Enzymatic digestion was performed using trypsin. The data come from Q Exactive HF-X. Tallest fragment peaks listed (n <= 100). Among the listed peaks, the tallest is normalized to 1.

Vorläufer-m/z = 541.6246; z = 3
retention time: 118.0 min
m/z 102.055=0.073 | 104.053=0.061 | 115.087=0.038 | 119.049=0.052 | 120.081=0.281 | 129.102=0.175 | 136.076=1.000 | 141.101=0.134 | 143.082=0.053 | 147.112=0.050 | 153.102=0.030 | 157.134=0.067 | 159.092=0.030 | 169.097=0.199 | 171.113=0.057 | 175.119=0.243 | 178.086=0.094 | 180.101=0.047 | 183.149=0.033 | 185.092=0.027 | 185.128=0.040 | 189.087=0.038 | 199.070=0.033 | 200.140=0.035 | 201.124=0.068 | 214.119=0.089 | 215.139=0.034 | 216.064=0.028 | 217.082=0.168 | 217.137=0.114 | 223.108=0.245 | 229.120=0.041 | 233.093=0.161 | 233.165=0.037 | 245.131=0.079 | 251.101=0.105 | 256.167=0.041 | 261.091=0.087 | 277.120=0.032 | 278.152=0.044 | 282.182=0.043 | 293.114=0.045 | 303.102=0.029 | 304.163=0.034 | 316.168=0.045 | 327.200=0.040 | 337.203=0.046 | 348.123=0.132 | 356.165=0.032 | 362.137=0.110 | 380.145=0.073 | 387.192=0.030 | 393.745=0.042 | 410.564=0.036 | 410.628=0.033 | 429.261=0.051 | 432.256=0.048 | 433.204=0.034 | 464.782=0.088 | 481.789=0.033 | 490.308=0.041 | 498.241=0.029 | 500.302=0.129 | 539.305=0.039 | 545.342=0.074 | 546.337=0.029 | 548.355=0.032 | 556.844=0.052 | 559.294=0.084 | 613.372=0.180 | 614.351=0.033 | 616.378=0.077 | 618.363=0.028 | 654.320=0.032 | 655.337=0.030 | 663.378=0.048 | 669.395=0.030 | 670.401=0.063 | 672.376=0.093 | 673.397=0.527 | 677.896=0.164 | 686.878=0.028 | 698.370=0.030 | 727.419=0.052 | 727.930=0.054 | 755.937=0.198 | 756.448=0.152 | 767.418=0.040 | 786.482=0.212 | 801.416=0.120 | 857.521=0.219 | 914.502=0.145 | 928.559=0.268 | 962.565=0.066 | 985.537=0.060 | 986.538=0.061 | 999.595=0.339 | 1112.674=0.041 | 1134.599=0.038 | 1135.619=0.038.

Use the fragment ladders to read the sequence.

A precursor at m/z 541.6246 with charge 3+ means a neutral mass of 1621.852 Da.

The y ions, taken from the C-terminus, build up from water plus a proton (19.018):
y1 175.119: +156.101 = R
y2 304.163: +129.044 = E
y3 432.256: +128.093 = K
y4 545.342: +113.086 = L/I
y5 616.378: +71.036 = A
y6 673.397: +57.019 = G
y7 786.482: +113.085 = L/I
y8 857.521: +71.039 = A
y9 928.559: +71.038 = A
y10 999.595: +71.036 = A
y11 1112.674: +113.079 = L/I
From the last y ion up to MH+: 510.19 = residues not identified by this step

b series, N-terminal residue first, counted from a proton (1.007):
b2 251.101: +250.094 = perhaps S + Y (order unknown)
b3 380.145: +129.044 = E

Across the two ladders, b 380.145 to the complement of y 1112.674: 131.05 = M

So far the sequence reads [250.094]EMLAAALGALKER, with masses in place of the unread parts. Any L could be I.

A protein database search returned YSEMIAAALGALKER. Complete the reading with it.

- YS: calculated 250.095, observed 250.094
The peptide's calculated mass is 1621.850 Da.

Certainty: 99%
Interpreted peaks: {"y_1": 175.119, "y_2": 304.163, "y_3": 432.256, "y_4": 545.342, "y_5": 616.378, "y_6": 673.397, "y_6(2+)": 337.203, "y_7": 786.482, "y_7(2+)": 393.745, "y_8": 857.521, "y_8(2+)": 429.261, "y_9": 928.559, "y_9(2+)": 464.782, "y_10": 999.595, "y_10(2+)": 500.302, "y_11": 1112.674, "y_11(2+)": 556.844, "y_13(2+)": 686.878, "b_2": 251.101, "b_3": 380.145, "b_2-18": 233.093, "b_3-18": 362.137, "a_2": 223.108, "int(AA-28)": 115.087, "int(AA)": 143.082, "int(IA-28)": 157.134, "int(LG)": 171.113, "int(IA)": 185.128, "int(SE-28)": 189.087, "int(SE-18)": 199.070, "int(AAA)": 214.119, "int(SE)": 217.082, "int(MI-28)": 217.137, "int(MI)": 245.131, "int(IAA)": 256.167, "int(EM)": 261.091, "int(MIA)": 316.168, "int(IAAA)": 327.200, "int(SEM)": 348.123, "imm(E)": 102.055, "imm(M)": 104.053, "imm(Y)": 136.076}